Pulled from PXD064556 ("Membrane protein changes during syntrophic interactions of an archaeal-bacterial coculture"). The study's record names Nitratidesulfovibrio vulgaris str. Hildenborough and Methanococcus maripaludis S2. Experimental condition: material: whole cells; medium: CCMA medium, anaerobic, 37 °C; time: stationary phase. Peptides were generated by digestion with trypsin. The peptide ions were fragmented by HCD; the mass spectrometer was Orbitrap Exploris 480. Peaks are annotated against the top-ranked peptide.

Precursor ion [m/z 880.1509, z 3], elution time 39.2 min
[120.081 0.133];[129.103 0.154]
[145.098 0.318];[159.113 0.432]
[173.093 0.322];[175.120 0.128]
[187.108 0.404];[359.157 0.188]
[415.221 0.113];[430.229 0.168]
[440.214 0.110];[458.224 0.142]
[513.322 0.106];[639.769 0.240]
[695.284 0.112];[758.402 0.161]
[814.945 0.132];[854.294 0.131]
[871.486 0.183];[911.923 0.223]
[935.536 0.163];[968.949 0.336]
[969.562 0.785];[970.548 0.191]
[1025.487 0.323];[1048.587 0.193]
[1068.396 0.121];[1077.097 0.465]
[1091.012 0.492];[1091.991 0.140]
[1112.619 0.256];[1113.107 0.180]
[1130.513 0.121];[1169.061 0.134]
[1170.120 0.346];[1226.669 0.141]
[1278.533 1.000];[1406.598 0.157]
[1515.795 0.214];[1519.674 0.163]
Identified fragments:
- a2+, 159.113
- y1+, 175.120
- b2+, 187.108
- b4+, 415.221
- y15++, 758.402
- y16++, 814.945
- y17++, 871.486
- y9+, 935.536
- y21++, 1048.587
- y22++, 1077.097
- y23++, 1112.619
- y24++, 1170.120
- y25++, 1226.669
- y15+, 1515.795
Candidates:
1. SVLDAGGTPVLLGGEHTVTYGALAALR [0.90]
Modifications: none
Monoisotopic mass: 2637.4126 Da
Precursor error: +6.9 ppm
Share of listed intensity explained: 34%
From protein: Agmatinase, putative (DVU_0421, Q72EZ7)
Taxon: Nitratidesulfovibrio vulgaris
Measured neutral mass: 2637.431 Da
Order taken from the database: S1-V2, G7-V10, G13-V18, T19-L26